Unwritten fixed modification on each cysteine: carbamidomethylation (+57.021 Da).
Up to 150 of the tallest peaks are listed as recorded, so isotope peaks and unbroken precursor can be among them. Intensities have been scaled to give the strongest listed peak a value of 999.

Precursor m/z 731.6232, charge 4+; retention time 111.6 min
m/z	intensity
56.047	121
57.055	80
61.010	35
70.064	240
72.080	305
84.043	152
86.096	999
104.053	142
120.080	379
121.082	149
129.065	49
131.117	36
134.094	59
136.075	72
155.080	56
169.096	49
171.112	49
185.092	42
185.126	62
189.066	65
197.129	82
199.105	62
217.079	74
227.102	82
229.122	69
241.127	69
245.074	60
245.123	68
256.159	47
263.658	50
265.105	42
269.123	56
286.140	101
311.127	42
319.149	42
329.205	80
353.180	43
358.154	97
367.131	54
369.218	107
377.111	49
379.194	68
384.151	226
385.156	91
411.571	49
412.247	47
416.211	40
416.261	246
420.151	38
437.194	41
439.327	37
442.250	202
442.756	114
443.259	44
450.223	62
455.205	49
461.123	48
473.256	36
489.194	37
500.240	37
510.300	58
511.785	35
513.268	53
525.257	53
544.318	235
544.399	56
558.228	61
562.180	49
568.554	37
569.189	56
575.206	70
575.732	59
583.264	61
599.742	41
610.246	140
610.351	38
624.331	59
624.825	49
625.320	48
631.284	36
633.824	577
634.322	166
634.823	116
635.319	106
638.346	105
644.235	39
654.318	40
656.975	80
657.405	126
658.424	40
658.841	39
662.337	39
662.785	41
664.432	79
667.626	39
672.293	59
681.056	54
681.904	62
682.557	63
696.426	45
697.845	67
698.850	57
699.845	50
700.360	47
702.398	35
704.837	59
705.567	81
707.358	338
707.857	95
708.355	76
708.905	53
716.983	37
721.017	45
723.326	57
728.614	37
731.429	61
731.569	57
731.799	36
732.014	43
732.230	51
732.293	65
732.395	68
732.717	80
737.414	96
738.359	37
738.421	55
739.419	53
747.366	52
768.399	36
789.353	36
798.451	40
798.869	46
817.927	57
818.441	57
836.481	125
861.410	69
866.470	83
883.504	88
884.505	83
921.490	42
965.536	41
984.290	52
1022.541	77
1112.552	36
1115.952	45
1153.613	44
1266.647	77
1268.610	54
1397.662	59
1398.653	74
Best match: APIDIQVVEGMDEIFPGNDPELQGALR - fairly high
Mods: none; Calculated monoisotopic mass: 2922.4433 Da; Precursor mass error: +7.0 ppm; Bond coverage: 17 of 26; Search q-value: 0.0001; Protein's organism: Haloferax mediterranei; Neutral mass: 2922.464 Da
Labelled peaks:
416.261	y4
544.318	y5
657.405	y6
329.205	y6++
883.504	y8
442.250	y8++
1112.552	y10
1266.647	y12
633.824	y12++
707.358	y13++
169.096	b2
510.300	b5
638.346	b6
737.414	b7
836.481	b8
965.536	b9
1022.541	b10
1153.613	b11
1268.610	b12
1397.662	b13
866.470	y8-NH3
624.825	y12-H2O++
379.194	b4-H2O
610.351	a6
129.065	internal GA
155.080	internal PG
185.126	internal AL
199.105	internal PE-CO
227.102	internal PE
269.123	internal PGN
286.140	internal VEG
384.151	internal PGND
610.246	internal PGNDPE
70.064	imm P
72.080	imm V
84.043	imm E-H2O
86.096	imm L/I
104.053	imm M
120.080	imm F
385.156	internal PGND 13C
634.322	y12++ 13C
634.823	y12++ 13C2
635.319	y12++ 13C3
707.857	y13++ 13C
708.355	y13++ 13C2
738.421	b7 13C
739.419	b7 13C2
884.505	y8 13C

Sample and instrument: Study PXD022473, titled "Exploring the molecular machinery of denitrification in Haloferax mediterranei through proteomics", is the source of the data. Taxon: Haloferax mediterranei ATCC 33500. Conditions of this sample: strain: R-4 (ATCC 33500); material: membrane fraction (detergent micelles); genotype: wild type; treatment: anaerobic with 50 mM nitrate (denitrifying); time: 6 days anaerobic incubation; medium: 20% salt water with 0.5% yeast extract; extract: Triton X-100 solubilised membrane proteins; method: reversed-phase peptide LC, positive ESI QTOF, Auto MS/MS. The enzyme used for digestion was trypsin. Note that fragmentation was by CID.